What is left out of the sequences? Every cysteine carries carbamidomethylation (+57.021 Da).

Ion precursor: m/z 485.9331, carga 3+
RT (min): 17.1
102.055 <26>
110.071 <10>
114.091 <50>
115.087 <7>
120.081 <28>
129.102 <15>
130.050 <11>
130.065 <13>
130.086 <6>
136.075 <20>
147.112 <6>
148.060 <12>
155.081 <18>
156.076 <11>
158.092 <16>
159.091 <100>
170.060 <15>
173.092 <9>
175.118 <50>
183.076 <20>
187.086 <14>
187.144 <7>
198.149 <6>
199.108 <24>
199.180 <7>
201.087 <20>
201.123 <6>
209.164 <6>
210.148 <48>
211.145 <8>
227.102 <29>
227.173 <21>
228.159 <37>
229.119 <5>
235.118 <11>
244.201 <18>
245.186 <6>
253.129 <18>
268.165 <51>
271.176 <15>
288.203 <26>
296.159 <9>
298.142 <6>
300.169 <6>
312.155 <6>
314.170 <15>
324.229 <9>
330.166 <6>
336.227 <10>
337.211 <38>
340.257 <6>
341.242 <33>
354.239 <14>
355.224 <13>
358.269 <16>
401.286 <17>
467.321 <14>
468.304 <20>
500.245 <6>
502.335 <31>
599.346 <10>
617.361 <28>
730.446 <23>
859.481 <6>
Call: EALWPELDTILR (confident)
Observed mass: 1454.777 Da
What each peak is:
- 102.055: a1+
- 158.092: y1-NH3+
- 159.091: W immonium
- 173.092: a2+
- 175.118: y1+
- 183.076: b2-H2O+
- 201.087: b2+
- 271.176: y2-NH3+
- 288.203: y2+
- 296.159: b3-H2O+
- 312.155: internal-LDT-H2O
- 314.170: b3+
- 330.166: internal-LDT
- 401.286: y3+
- 500.245: b4+
- 502.335: y4+
- 599.346: y5-H2O+
- 617.361: y5+
- 730.446: y6+
- 859.481: y7+

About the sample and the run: Peptides were generated by digestion with trypsin. Spectrometer: Q Exactive.